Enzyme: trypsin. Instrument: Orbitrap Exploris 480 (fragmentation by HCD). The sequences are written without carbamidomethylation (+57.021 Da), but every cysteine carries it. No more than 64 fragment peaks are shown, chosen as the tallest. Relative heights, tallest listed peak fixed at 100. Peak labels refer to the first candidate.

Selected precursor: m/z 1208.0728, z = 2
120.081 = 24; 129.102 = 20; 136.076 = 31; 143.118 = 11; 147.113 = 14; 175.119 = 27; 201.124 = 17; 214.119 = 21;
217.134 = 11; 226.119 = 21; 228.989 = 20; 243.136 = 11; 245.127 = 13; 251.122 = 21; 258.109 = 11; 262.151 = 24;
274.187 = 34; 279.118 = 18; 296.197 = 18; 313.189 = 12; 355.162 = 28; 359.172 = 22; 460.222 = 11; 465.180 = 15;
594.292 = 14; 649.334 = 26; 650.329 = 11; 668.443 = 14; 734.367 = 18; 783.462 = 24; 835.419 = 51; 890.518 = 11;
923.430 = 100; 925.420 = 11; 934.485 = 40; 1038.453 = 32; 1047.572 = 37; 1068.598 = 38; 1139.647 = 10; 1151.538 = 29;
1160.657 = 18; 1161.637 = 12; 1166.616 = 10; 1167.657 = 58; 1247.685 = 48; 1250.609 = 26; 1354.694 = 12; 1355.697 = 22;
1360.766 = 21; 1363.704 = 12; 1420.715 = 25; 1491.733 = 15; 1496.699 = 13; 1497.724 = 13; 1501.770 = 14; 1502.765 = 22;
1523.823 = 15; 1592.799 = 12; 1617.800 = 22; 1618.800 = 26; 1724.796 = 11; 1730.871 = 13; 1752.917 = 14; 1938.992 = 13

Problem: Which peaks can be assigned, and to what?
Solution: 147.113 [y(1)], 594.292 [y(5)], 923.430 [y(8)], 1038.453 [y(9)], 1151.538 [y(10)], 1250.609 [y(11)], 1363.704 [y(12)], 1420.715 [y(13)], 1592.799 [y(15)], 279.118 [b(2)], 465.180 [b(4)], 129.102 [y(1)-H2O], 251.122 [a(2)], 359.172 [internal PFN], 460.222 [internal PFNT], 120.081 [imm. F]

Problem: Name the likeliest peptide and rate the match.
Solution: MFADPFNTAGLVIDPTMNEGFK
Probability correct: 0.99

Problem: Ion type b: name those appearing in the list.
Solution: b2 and b4.